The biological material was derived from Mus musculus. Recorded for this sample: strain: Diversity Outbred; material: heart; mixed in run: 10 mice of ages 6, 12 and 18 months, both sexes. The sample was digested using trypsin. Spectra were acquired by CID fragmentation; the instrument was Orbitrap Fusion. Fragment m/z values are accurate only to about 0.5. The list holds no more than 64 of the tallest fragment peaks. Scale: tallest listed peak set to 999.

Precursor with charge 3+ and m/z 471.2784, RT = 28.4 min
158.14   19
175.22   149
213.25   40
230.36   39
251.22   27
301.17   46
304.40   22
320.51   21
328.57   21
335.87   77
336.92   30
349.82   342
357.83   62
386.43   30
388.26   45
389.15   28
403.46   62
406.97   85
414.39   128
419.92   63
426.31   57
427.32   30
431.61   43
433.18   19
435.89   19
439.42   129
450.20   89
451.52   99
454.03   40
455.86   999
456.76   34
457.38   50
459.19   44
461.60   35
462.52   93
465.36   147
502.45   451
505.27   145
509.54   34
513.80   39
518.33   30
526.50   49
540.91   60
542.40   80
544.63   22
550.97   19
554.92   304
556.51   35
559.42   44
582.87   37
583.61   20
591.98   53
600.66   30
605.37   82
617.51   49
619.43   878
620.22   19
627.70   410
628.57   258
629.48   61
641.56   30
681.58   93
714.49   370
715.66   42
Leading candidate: [TMT6plex]-ALQRPDVVER 0.99
Molecular formula: C58[13C]4H107N18[15N]O18
Error: -0.9 ppm
Intensity explained: 61%
Backbone bonds with an ion: 9 of 9
Protein: sn-1-specific diacylglycerol lipase ABHD11 (Abhd11, Q8K4F5)
Position in protein: 143-152
Taxon: Mus musculus
Precursor neutral mass: 1410.813 Da
Peptide ends: one end was not made by the enzyme
Order not fixed by the main ion series: none
Assignments: y1 = 175.22, b4(2+) = 349.82, y6(2+) = 357.83, b2 = 414.39, b6(2+) = 455.86, parent-H2O(3+) = 465.36, y4 = 502.45, b7(2+) = 505.27, b3 = 542.40, b8(2+) = 554.92, y9(2+) = 556.51, y5 = 617.51, b9(2+) = 619.43, b4-NH3 = 681.58, y6 = 714.49, y6 iso1 = 715.66